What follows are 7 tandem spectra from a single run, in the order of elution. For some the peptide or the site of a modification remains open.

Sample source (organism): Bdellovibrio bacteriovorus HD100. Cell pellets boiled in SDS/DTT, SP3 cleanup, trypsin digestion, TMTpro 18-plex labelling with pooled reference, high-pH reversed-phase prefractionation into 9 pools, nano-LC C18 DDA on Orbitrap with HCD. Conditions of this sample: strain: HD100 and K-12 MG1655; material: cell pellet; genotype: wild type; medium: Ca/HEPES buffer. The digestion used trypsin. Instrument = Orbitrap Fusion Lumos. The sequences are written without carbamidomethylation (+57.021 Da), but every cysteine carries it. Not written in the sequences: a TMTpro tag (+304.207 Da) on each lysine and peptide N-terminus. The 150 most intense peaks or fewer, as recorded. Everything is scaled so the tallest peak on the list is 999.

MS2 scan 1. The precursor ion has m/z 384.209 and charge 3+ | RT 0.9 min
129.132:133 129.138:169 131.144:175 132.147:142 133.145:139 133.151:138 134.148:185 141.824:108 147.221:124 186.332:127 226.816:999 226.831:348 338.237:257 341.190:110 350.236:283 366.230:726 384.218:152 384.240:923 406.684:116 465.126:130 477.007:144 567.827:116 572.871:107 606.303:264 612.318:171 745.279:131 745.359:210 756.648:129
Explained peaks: none made
Leading candidate: no peptide assigned

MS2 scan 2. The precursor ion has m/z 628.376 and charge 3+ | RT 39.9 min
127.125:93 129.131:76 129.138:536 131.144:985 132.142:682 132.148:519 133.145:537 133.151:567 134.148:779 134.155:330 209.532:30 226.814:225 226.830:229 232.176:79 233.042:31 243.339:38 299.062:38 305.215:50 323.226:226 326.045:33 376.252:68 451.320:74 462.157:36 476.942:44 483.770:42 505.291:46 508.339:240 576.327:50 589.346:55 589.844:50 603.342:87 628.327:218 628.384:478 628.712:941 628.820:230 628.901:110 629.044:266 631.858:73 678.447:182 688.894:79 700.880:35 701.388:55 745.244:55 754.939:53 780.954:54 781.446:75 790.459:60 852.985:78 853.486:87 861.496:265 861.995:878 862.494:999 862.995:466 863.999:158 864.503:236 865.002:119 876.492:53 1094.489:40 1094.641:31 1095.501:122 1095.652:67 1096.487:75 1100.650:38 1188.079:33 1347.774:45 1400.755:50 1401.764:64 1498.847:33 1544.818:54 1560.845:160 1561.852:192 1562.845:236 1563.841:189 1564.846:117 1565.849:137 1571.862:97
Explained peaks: none made
Leading candidate: unknown

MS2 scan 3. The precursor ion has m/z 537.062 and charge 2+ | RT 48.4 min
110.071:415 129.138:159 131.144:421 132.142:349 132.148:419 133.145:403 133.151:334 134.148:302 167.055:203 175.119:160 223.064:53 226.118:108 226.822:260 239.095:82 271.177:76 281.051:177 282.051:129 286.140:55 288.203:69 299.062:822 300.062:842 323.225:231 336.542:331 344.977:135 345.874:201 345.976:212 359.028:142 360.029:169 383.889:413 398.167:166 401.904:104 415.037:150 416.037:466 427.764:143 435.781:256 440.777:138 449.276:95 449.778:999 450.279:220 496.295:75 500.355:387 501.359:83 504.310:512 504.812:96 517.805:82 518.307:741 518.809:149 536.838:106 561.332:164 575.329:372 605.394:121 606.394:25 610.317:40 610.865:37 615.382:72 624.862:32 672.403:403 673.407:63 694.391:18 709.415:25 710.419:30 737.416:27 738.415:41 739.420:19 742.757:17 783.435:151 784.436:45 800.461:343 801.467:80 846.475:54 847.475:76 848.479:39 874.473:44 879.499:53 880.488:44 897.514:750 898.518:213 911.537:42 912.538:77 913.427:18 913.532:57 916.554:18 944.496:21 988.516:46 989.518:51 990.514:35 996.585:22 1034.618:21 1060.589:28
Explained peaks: none made
Leading candidate: no confident match

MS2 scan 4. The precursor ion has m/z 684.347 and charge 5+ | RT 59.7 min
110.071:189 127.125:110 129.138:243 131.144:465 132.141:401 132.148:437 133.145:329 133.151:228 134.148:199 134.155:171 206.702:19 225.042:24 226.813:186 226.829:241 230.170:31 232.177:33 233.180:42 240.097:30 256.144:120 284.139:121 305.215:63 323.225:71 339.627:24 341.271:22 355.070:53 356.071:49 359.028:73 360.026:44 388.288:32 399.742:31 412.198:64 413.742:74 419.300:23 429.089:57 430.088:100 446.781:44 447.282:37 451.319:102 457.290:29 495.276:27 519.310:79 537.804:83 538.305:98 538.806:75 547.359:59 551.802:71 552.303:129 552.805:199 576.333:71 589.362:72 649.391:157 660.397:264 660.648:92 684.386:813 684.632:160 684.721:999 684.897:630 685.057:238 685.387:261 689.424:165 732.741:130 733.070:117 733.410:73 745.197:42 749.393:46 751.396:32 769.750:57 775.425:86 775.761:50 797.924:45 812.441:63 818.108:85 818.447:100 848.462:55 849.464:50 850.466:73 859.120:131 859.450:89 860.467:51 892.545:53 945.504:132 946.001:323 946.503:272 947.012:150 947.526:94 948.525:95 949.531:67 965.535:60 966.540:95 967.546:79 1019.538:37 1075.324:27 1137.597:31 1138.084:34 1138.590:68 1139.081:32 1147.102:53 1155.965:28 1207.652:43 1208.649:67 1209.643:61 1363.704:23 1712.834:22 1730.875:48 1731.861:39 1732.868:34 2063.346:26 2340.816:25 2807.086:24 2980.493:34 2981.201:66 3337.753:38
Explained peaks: none made
Leading candidate: none found

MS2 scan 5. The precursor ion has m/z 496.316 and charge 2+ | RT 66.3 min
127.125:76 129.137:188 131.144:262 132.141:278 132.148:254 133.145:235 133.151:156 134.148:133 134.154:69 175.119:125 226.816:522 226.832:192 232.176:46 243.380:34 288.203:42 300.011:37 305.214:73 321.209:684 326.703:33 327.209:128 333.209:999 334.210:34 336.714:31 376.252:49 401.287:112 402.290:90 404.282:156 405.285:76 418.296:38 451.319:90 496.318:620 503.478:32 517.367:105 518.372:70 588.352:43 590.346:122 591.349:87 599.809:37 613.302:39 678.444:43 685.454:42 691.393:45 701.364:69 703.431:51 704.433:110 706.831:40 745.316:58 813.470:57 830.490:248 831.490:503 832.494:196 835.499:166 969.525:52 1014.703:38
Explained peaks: none made
Leading candidate: unassigned

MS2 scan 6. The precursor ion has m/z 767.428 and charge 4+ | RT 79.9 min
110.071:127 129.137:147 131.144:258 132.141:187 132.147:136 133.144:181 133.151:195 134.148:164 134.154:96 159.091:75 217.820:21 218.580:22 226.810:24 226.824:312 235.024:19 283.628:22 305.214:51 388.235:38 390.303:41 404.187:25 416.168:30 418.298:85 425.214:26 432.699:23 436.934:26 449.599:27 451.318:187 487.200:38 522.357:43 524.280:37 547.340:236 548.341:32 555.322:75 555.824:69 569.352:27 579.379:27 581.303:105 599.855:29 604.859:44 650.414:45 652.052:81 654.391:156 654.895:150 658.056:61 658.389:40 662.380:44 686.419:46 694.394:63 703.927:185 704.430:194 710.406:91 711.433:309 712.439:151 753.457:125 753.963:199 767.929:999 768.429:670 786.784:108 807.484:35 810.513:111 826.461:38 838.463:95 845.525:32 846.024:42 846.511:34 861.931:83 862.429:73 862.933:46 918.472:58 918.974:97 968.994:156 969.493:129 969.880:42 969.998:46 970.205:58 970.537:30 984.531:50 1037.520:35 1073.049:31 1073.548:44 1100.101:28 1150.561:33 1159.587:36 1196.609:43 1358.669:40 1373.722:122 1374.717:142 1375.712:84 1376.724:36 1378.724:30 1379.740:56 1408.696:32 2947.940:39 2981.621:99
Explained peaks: none made
Leading candidate: no reliable match

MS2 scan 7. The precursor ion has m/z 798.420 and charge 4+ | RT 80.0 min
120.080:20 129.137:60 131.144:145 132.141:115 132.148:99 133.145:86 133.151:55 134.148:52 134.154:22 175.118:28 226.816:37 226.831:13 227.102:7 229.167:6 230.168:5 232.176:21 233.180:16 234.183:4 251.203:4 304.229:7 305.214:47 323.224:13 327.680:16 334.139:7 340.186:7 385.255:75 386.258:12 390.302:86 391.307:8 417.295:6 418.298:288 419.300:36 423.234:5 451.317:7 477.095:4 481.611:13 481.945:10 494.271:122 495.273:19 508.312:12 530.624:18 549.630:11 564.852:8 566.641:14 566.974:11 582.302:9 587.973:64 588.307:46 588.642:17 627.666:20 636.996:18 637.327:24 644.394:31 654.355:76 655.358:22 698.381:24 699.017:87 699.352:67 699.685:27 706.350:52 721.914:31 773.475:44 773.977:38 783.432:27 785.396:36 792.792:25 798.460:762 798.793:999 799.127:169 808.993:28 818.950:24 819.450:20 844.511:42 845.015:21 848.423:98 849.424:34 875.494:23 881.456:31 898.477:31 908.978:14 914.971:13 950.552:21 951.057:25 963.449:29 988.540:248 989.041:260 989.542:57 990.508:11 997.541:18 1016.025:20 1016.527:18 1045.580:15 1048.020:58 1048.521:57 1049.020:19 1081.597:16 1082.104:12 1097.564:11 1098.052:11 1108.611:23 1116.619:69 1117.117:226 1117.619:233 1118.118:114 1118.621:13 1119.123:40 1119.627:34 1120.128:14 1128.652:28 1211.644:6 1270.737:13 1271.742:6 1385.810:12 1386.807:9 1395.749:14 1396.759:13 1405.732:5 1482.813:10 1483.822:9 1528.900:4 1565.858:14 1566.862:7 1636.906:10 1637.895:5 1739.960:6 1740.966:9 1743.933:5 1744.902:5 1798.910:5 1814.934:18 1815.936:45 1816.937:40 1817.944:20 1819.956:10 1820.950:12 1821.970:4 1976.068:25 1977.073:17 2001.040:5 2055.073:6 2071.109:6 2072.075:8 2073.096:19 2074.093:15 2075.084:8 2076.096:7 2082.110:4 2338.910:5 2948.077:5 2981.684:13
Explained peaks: none made
Leading candidate: no confident match
Part of the spectrum fits: IPELAGIKDAAPDATFR, 3+, precursor 798.46. Ions: y1 (175.118), y3 (423.234), y4 (494.271), b3 (644.394), y6 (706.350), y8 (848.423), y9 (963.449), y10 (1395.749), y12 (1565.858), y13 (1636.906), y16 (1976.068)